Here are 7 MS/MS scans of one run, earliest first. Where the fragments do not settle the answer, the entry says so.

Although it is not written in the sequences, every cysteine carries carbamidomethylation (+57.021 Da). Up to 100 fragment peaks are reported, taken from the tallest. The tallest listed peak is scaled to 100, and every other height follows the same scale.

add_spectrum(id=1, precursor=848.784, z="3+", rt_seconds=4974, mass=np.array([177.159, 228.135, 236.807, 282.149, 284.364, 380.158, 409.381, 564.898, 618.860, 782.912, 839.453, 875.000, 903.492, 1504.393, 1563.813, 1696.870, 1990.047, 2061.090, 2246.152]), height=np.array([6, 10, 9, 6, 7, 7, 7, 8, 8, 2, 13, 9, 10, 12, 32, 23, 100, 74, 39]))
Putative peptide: LNAGQAGQQLPDDATLRHQILER
Match confidence: probable, 90%
Fragment matches: y10 2+ at 618.860, y13 at 1563.813, y17 at 1990.047, y18 at 2061.090, y20 at 2246.152, b2 at 228.135, b3-NH3 at 282.149

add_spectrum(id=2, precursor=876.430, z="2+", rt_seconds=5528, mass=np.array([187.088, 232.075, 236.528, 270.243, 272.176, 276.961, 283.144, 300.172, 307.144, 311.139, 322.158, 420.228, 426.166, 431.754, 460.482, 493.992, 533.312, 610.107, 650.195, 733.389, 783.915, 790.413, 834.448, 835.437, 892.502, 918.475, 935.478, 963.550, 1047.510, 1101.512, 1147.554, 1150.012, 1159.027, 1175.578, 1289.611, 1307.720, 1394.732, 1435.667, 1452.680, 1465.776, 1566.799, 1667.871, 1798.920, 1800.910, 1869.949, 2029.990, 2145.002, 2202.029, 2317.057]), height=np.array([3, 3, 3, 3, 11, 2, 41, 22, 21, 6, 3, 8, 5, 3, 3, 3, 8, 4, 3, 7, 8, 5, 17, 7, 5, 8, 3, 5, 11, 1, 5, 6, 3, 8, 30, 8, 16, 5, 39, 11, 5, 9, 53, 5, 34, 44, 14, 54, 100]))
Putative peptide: LWYNQEQQELICK
Match confidence: secure, 99%
Fragment matches: y2 at 307.144, y3 at 420.228, y4 at 533.312, y6 at 790.413, y7 at 918.475, y8 at 1047.510, y9 at 1175.578, y10 at 1289.611, y11 at 1452.680, b2 at 300.172, y11-NH3 at 1435.667, a2 at 272.176

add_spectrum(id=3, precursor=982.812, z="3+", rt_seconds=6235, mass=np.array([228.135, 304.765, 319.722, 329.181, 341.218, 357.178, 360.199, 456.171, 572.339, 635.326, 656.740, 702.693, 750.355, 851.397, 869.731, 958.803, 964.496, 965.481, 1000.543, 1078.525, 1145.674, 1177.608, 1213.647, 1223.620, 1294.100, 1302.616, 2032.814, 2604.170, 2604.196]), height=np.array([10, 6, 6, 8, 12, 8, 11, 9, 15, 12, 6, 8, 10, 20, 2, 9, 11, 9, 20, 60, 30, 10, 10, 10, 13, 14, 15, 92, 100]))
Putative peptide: AGDIAPKFSLPDQDGEQVNLTDFQGQR
Match confidence: probable, 90%
Fragment matches: y3 at 360.199, y5 at 635.326, y6 at 750.355, y7 at 851.397, y8 at 964.496, y9 at 1078.525, y10 at 1177.608, b4 at 357.178, b10 at 1000.543, b24 2+ at 1294.100, a4 at 329.181, int. PDQD at 456.171

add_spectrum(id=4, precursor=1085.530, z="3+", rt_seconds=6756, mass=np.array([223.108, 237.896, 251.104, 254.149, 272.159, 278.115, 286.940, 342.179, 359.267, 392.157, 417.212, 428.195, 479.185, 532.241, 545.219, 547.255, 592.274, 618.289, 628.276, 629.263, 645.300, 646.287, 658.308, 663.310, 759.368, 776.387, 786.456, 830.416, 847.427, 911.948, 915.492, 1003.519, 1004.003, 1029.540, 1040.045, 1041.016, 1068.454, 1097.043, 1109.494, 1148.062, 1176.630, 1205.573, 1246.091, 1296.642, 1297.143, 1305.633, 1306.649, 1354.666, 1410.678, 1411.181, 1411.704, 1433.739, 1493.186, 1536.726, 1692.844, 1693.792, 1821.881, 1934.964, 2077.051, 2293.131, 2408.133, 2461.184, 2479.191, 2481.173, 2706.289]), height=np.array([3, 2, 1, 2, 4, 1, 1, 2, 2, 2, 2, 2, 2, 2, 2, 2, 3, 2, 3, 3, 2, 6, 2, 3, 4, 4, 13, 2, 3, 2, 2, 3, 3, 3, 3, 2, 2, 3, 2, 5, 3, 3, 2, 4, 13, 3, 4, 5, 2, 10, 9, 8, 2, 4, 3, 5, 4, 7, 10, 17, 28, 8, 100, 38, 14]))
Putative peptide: ALSYNNIADTDAALECVKEFNEPACVIVK
Match confidence: secure, 99%
Fragment matches: y3 at 359.267, y7 at 786.456, y8 at 915.492, y9 at 1029.540, y10 at 1176.630, y11 at 1305.633, y12 at 1433.739, y14 at 1692.844, y15 at 1821.881, y16 at 1934.964, y17 2+ at 1003.519, y18 at 2077.051, y20 at 2293.131, y21 at 2408.133, y22 at 2479.191, y23 2+ at 1296.642, y24 at 2706.289, y25 2+ at 1410.678, b3 at 272.159, b6 at 663.310, b7 at 776.387, b8 at 847.427, y22-H2O at 2461.184, b3-H2O at 254.149, b4-H2O at 417.212, b5-NH3 at 532.241, b6-H2O at 645.300, b6-NH3 at 646.287, b7-NH3 at 759.368, b8-NH3 at 830.416, int. SY-CO at 223.108, int. SY at 251.104, int. YN at 278.115, int. NNI at 342.179, int. YNN at 392.157, int. PACV at 428.195, int. SYNN at 479.185, y23 2+ isotope at 1297.143

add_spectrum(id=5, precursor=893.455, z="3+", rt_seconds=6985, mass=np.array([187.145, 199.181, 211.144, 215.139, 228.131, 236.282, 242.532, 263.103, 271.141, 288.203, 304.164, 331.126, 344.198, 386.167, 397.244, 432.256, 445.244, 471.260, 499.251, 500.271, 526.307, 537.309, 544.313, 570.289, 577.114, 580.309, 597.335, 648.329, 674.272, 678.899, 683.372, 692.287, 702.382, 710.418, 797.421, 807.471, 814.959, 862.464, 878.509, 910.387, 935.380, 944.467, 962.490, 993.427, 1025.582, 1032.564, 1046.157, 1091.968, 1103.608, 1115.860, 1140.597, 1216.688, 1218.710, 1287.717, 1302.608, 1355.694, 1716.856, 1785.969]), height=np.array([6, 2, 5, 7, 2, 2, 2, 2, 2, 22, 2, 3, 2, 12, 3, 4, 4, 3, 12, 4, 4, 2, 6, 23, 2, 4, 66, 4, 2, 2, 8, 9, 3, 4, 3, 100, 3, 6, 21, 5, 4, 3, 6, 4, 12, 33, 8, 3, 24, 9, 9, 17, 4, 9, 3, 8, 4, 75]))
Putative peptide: TLFTVSAGGQPTYSQDFAPLPPDIR
Match confidence: probable, 90%
Fragment matches: y2 at 288.203, y5 at 597.335, y6 at 710.418, y7 at 807.471, y8 at 878.509, y9 at 1025.582, y10 at 1140.597, y12 at 1355.694, y15 at 1716.856, b2 at 215.139, b10 at 962.490, y5-NH3 at 580.309, b3-H2O at 344.198, b4-H2O at 445.244, b5-H2O at 544.313, b7-H2O at 702.382, a2 at 187.145, int. PL at 211.144, int. DF at 263.103, int. SQD at 331.126, int. PTYSQD at 692.287

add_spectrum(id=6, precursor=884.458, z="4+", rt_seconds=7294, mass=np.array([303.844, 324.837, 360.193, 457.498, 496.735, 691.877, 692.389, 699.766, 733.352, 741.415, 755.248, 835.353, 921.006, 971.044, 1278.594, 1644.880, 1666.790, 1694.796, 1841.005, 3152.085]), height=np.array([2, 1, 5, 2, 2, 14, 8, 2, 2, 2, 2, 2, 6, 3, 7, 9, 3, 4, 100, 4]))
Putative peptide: SLSVTRENFDEWMVPVYVPAPFIPVRGEGSR
Match confidence: uncertain, 60%
Also possible: something unlisted (uncertain, 40%)
Fragment matches: y13 2+ at 691.877, y14 2+ at 741.415, y15 at 1644.880, y17 at 1841.005, y17 2+ at 921.006, b11 at 1278.594, b14 at 1694.796, a14 at 1666.790, int. PVY at 360.193

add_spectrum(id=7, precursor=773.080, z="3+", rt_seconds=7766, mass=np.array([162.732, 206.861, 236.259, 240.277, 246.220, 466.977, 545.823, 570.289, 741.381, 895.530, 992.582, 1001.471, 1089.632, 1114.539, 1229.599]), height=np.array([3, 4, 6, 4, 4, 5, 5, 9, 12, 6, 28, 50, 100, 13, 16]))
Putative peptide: RLGVEEGMELNPPIFDLFLK
Match confidence: probable, 90%
Fragment matches: y7 at 895.530, y8 at 992.582, y9 at 1089.632, b7 at 741.381, b9 at 1001.471, b10 at 1114.539, int. PPIFD at 570.289

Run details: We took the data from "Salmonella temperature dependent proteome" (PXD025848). Origin (species): Salmonella enterica subsp. enterica serovar Typhimurium str. 14028S. The sample: strain: 14028s (NCTC 12023); genotype: wild type; material: whole cell lysate; treatment: growth temperature 20 °C; medium: LB medium. The protein sample was treated with trypsin for digestion. Instrument for these spectra: Q Exactive.